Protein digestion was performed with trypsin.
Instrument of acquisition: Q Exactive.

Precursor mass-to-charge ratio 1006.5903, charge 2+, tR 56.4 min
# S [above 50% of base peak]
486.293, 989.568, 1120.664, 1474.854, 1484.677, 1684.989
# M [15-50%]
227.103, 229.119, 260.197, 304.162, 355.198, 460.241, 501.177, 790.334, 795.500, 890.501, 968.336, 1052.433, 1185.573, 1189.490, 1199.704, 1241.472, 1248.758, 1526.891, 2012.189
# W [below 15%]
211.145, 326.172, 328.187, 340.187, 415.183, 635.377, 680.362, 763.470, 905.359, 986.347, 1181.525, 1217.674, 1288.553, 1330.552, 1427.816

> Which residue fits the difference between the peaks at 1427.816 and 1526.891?
The step is 99.075; valine (V) has residue mass 99.068 and matches it.

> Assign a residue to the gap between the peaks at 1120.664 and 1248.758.
Difference 128.094, in line with lysine (K) (residue mass 128.095).

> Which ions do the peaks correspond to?
y2 = 260.197 | y4 = 486.293 | y7 = 795.500 | y10 = 1120.664 | y11 = 1248.758 | y13 = 1474.854 | y15 = 1684.989 | b2 = 229.119 | b3 = 328.187 | b6 = 635.377 | b9 = 989.568 | b11 = 1217.674 | b13 = 1427.816 | b14 = 1526.891 | int(PL) = 211.145 | int(PE) = 227.103 | int(EVP) = 326.172 | int(LPE) = 340.187 | int(PEK) = 355.198 | int(PEKPVE) = 680.362

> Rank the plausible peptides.
VEVPLPEKPVEPIVPEIK, 99%

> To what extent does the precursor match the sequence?
Error +2.7 ppm vs. calculated m/z 1006.5875.

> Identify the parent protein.
Uncharacterized protein (FUT82_05430, A0A0B7GX56, Treponema phagedenis), residues 182 to 199.

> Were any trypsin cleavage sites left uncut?
No missed sites.

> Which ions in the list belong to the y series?
y2, y4, y7, y10, y11, y13 and y15.